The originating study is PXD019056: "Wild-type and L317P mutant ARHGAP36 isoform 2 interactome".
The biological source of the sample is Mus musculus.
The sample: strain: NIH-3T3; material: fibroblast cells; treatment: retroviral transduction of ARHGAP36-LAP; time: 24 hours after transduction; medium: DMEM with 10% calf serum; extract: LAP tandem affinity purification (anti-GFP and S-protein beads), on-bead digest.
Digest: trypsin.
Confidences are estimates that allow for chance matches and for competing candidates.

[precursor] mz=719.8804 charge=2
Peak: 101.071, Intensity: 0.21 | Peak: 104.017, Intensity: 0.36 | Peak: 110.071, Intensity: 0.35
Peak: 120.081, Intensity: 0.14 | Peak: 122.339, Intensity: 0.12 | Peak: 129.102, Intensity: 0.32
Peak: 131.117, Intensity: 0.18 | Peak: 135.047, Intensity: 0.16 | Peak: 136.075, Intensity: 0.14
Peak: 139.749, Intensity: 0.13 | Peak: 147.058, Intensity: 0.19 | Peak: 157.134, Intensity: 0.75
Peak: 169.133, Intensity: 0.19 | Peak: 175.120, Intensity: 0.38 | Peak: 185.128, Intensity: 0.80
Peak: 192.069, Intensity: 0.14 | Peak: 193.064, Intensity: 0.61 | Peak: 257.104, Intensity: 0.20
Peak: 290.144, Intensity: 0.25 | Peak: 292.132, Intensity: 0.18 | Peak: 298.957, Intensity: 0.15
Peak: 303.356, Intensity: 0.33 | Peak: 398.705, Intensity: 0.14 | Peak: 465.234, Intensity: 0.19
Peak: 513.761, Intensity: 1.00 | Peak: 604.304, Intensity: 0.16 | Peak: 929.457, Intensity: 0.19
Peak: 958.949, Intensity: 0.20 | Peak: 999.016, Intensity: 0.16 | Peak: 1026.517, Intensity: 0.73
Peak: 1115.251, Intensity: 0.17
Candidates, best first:
- ALLDPPLDLNSDR, high
Formula: C62H103N17O22 | Matched intensity: 48% | Cleavages seen: 6 of 12 | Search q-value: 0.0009 | Protein: SH3 domain-binding protein 4 (Sh3bp4, Q921I6) | Organism: Mus musculus | Measured neutral mass: 1437.746 Da | Stretches of unproven order: A1-L2, L3-D4, P6-D8, L9-S11
Annotation: 175.120 is y1+ +R | 290.144 is y2+ +D | 604.304 is y5+ +LNS | 929.457 is y8+ +PLD | 465.234 is y8++ | 1026.517 is y9+ +P | 513.761 is y9++ | 185.128 is b2+ +AL | 157.134 is a2+